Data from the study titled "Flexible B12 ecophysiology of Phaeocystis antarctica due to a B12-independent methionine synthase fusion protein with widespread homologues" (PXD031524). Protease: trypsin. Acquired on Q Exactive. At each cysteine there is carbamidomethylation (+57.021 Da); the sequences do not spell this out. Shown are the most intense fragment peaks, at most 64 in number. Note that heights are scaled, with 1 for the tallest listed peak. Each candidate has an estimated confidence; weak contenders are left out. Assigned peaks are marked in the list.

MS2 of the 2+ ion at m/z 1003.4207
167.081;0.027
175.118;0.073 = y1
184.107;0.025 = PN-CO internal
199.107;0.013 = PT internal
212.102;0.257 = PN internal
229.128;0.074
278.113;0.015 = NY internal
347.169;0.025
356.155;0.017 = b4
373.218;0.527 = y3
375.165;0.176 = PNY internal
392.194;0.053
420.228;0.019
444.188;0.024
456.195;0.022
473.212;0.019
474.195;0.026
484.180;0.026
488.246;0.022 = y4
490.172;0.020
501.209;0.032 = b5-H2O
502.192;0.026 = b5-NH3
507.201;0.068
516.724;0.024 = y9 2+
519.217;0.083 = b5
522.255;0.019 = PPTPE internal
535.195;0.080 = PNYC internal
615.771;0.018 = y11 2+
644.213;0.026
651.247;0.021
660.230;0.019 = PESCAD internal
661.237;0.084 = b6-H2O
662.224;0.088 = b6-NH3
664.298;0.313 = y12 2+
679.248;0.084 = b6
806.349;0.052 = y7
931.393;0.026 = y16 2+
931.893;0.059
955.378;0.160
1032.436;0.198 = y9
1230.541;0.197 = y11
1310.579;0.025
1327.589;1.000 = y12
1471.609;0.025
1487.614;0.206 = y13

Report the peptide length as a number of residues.
The peptide has 18 residues.

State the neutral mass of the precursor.
Mass (neutral) 2004.827 Da, computed as (m/z − 1.00728) × 2.

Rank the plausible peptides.
GSPNYCPPTPESCADPTR
Confidence in the match: 99%

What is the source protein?
Uncharacterized protein (PANT1444_LOCUS16414, A0A7S0HVT3), residues 86 to 103 (shared; other genes: 1).

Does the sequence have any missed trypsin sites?
Count: 0.

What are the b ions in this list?
b4, b5 and b6.